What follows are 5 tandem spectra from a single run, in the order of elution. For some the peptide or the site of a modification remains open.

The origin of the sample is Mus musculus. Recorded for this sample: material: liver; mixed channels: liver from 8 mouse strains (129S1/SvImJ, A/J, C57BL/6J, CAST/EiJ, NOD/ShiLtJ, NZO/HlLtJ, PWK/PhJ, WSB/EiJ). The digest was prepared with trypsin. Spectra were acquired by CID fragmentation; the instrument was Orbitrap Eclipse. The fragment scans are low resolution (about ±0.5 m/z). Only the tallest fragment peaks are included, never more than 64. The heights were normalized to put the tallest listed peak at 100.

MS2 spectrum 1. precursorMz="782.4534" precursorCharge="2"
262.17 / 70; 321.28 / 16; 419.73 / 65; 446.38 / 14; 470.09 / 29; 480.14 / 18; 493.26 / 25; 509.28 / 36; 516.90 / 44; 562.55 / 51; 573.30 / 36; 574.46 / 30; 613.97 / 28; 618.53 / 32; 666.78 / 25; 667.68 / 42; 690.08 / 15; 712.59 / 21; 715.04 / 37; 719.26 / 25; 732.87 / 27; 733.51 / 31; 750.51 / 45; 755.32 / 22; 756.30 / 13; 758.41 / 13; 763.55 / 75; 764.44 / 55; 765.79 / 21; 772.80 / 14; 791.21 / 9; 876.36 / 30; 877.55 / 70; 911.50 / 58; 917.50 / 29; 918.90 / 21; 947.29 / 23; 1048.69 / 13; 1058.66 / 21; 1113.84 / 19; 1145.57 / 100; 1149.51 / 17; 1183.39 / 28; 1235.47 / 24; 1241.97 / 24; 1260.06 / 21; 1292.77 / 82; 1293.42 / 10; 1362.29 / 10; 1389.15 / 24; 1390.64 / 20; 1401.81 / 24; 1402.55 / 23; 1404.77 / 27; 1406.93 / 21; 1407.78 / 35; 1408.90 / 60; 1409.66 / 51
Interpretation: [+304.2071]-NPGNTEPVK[+304.2071] [75%]
Annotated peaks: 573.30 b3, 758.41 y4-H2O, 877.55 y5, 917.50 b6, 1048.69 y7, 1145.57 y8

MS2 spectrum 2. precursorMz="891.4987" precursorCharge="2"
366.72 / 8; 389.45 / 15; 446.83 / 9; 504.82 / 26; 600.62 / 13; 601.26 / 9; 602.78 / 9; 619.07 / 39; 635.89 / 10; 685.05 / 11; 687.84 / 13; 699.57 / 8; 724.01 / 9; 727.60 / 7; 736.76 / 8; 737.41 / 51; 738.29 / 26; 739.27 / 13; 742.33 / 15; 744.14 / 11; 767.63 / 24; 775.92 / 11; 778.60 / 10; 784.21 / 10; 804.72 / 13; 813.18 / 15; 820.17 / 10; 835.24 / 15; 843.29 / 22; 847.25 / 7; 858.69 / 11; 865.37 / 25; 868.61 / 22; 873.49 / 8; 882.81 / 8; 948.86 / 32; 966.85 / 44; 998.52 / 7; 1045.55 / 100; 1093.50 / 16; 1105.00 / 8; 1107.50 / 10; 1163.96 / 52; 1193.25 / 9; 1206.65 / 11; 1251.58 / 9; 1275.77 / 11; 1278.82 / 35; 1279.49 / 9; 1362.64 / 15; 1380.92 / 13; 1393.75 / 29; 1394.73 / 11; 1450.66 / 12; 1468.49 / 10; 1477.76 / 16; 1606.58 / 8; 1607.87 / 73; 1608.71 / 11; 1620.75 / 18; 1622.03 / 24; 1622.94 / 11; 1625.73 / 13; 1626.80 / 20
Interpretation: [+304.2071]-K[+304.2071]PITDDDVDR [99%]
Protein match: Coatomer subunit beta (Copb1, Q9JIF7)
Annotated peaks: 389.45 y3, 601.26 y5-H2O, 619.07 y5, 737.41 b1, 738.29 b1 M+1, 804.72 b9^2, 835.24 y7, 882.81 parent-H2O^2, 948.86 y8, 1045.55 y9, 1163.96 b5, 1278.82 b6, 1393.75 b7, 1394.73 b7 M+1, 1607.87 b9, 1608.71 b9 M+1

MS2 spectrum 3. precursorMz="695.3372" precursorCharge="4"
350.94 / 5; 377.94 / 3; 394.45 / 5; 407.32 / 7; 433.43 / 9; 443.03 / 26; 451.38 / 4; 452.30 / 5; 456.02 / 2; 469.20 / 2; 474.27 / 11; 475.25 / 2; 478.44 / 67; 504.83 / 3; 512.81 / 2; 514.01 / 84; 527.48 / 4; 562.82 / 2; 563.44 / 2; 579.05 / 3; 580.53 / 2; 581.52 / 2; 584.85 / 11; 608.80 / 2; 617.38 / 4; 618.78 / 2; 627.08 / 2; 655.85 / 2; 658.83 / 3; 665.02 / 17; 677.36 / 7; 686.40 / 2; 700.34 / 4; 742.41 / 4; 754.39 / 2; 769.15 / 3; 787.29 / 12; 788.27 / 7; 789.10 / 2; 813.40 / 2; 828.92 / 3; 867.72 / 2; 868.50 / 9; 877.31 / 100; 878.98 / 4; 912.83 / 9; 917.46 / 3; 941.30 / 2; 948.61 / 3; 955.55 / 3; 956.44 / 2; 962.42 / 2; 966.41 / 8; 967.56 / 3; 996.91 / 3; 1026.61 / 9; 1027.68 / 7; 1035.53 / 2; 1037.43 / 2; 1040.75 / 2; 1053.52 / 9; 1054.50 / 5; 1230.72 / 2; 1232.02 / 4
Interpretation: [+304.2071]-GAPPGEAAAPGDGPGGGGSGGLSPEPSDR [90%]
Protein match: Starch-binding domain-containing protein 1 (Stbd1, Q8C7E7)
Annotated peaks: 433.43 b2, 443.03 b7^2, 474.27 y4, 475.25 y4 M+1, 478.44 b8^2, 514.01 b9^2, 700.34 y6, 742.41 y17^2, 787.29 y7, 788.27 y7 M+1, 877.31 y20^2, 912.83 y21^2, 955.55 b8, 956.44 b8 M+1, 1026.61 b9, 1027.68 b9 M+1

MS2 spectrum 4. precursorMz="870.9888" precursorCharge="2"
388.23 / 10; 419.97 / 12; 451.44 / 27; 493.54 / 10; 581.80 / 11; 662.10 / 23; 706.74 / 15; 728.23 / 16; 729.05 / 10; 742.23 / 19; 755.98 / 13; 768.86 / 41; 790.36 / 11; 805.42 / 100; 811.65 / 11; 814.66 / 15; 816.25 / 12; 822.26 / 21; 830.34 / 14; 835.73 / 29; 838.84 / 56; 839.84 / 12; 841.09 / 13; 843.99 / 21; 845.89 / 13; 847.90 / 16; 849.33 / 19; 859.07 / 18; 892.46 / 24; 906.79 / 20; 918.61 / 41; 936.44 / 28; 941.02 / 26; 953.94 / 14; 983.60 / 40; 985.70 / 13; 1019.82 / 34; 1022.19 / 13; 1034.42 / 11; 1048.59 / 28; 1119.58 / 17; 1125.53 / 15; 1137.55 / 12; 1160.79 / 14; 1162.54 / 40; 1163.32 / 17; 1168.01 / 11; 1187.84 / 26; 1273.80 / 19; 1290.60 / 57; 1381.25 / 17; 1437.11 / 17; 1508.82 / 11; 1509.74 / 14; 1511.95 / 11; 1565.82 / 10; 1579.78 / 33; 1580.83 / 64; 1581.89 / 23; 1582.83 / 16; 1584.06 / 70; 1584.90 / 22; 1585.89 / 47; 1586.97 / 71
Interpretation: [+42.0106]-AHRFPALTPEQK[+304.2071] [98%]
Protein match: Fructose-bisphosphate aldolase B (Aldob, Q91Y97)
Annotated peaks: 451.44 y1, 805.42 y4, 814.66 y11^2, 906.79 y5, 918.61 b8-H2O, 936.44 b8, 1019.82 y6, 1162.54 b10, 1187.84 y8, 1273.80 b11-NH3, 1290.60 b11

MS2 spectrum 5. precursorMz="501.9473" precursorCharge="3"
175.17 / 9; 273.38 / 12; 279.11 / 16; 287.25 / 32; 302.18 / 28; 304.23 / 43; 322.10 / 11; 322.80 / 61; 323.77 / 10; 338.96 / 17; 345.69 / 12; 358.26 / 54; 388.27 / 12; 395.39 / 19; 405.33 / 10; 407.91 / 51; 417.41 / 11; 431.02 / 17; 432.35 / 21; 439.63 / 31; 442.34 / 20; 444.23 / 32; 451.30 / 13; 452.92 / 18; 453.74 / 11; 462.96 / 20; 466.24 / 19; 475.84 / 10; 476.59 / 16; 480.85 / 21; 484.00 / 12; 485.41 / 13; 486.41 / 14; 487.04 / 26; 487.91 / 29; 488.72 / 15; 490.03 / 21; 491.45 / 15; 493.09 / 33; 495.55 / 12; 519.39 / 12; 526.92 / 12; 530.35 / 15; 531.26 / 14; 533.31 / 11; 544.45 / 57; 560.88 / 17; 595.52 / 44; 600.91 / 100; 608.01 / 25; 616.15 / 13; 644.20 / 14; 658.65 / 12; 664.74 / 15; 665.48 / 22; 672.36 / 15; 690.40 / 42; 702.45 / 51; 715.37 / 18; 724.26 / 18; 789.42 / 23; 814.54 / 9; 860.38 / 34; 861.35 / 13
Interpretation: [+304.2071]-GNPAAVC[+57.0215]LLER [99%]
Annotated peaks: 175.17 y1, 304.23 y2, 345.69 y5^2, 358.26 b5^2, 395.39 y6^2, 407.91 b6^2, 417.41 y3, 431.02 y7^2, 466.24 y8^2, 487.91 b7^2, 530.35 y4, 544.45 b8^2, 600.91 b9^2, 665.48 b10^2, 690.40 y5, 715.37 b5, 789.42 y6, 814.54 b6, 860.38 y7, 861.35 y7 M+1